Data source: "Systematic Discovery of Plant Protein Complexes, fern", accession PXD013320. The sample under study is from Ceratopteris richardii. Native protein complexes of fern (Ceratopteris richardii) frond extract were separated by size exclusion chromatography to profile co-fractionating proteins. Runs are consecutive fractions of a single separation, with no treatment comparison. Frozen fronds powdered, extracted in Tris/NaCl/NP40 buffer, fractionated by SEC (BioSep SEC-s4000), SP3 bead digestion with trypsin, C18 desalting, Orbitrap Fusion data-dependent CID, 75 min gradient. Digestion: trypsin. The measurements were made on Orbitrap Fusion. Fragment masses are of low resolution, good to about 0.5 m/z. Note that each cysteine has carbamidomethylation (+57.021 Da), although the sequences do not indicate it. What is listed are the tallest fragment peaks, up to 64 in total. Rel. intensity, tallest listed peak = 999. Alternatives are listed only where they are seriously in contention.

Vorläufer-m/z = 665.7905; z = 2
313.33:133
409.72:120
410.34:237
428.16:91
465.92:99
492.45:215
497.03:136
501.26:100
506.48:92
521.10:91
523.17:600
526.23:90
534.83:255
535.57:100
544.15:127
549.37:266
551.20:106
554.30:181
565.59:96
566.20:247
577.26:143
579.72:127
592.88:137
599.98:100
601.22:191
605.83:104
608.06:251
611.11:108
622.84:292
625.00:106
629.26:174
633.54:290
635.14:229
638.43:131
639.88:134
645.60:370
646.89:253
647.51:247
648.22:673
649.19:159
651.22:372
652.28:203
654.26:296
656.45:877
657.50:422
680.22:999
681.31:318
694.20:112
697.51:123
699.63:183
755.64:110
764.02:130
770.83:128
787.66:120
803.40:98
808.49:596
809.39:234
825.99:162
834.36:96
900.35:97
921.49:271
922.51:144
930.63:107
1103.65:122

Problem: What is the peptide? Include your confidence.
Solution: DFM[+15.9949]IQGGDFER, probability 0.99

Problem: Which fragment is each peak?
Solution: 566.20 (y4) | 680.22 (y6) | 808.49 (y7) | 921.49 (y8) | 534.83 (y9++) | 523.17 (b4) | 651.22 (b5) | 656.45 (precursor-H2O++) | 652.28 (b5 M+1) | 681.31 (y6 M+1) | 809.39 (y7 M+1) | 922.51 (y8 M+1)

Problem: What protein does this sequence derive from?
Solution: Peptidyl-prolyl cis-trans isomerase (KP509_24G043400, A0A8T2RW03), residues 159 to 169; the same sequence is also encoded elsewhere (other genes: 1).

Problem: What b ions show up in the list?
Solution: b4 and b5.

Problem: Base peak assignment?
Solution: That's y6 at m/z 680.22, in other words the last 6 residues (GGDFER), charge 1+.